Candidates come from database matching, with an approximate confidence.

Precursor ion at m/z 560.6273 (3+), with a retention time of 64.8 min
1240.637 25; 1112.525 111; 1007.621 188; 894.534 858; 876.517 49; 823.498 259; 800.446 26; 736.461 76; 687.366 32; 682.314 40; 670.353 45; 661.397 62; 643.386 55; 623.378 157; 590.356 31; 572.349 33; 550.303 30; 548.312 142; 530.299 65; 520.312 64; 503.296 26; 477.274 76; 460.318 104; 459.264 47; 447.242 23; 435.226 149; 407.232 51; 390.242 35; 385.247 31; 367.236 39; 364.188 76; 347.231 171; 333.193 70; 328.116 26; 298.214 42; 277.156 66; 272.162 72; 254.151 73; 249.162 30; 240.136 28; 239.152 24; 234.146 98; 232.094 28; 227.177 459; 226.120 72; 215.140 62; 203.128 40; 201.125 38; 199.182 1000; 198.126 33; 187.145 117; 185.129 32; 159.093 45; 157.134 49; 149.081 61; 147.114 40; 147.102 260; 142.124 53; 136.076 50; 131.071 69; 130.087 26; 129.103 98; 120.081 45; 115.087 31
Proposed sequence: ITPQKPFWFSDWK, good, 90%
Elemental formula: C84H114N18O19
Calculated mass: 1678.8508 Da
Precursor mass error: +5.5 ppm
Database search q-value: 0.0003
From protein: Iron-sulfur cluster assembly factor IBA57, mitochondrial (IBA57, P47158)
Position in protein: 478-490
Protein's organism: Saccharomyces cerevisiae
Measured neutral mass: 1678.860 Da
Order taken from the database: I1-T2, P3-Q4, P6-W8, F9-D11
Labelled peaks:
147.114	y1
333.193	y2
682.314	y5
1112.525	y8
1240.637	y9
215.140	b2
129.103	y1-H2O
130.087	y1-NH3
187.145	a2
120.081	Imm-F
159.093	Imm-W
Likely also present: ILASLYILSK, charge 2, m/z 560.85; its peaks: b2 227.177, y2 234.146, b3 298.214, y3 347.231, b4 385.247, y4 460.318, y5 623.378, b6 661.397, y6 736.461, y7 823.498, y8 894.534, y9 1007.621

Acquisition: The analysed material came from Saccharomyces cerevisiae. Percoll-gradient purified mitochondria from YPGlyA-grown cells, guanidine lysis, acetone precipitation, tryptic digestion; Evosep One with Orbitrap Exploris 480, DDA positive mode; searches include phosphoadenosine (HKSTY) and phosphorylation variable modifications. Experimental condition: material: mitochondria; genotype: fmp40 deletion; method: Orbitrap Exploris 480, DDA positive mode. The protein sample was treated with trypsin for digestion. Fragmentation was carried out by HCD.